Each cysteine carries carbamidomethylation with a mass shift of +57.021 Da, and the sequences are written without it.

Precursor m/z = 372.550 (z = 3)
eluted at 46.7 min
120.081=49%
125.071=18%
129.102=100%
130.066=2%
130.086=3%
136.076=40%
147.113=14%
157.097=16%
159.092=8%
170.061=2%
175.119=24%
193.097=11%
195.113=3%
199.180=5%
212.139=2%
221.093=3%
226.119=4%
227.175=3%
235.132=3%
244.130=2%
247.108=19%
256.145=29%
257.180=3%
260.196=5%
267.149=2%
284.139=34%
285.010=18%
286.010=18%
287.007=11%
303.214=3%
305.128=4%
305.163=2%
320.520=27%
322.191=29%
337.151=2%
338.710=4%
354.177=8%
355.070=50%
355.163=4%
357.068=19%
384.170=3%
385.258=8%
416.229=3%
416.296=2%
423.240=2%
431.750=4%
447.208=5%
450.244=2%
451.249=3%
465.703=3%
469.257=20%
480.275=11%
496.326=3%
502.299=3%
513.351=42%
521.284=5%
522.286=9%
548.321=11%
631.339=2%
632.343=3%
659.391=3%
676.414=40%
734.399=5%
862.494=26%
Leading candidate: GVPWYPLRK - 0.99
Theoretical neutral mass: 1114.6287 Da; Share of listed intensity explained: 43%; Cleavages seen: 7 of 8; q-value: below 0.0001; Source protein: SHSP domain-containing protein (A0A8P4K4R6); Residues: 18-26; Order taken from the database: G1-V2
Peak identities:
  129.10 a2+
  130.09 y1-NH3+
  136.08 imm. Y
  147.11 y1+
  157.10 b2+
  159.09 imm. W
  257.18 y4++
  303.21 y2+
  320.52 y7+++
  338.71 y5++
  416.30 y3+
  423.24 y6-NH3++
  431.75 y6++
  480.28 y7++
  496.33 y4-NH3+
  513.35 y4+
  659.39 y5-NH3+
  676.41 y5+
  862.49 y6+

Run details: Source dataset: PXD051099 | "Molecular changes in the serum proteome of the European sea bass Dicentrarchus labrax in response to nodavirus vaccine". Species: Dicentrarchus labrax. The study characterises the serum proteome of European sea bass by shotgun proteomics and compares serum from fish vaccinated against red-spotted grouper nervous necrosis nodavirus (RGNNV) with serum from unvaccinated fish. Experimental condition: material: blood serum. The proteins had been digested by trypsin. The mass spectrometer was Orbitrap Exploris 480.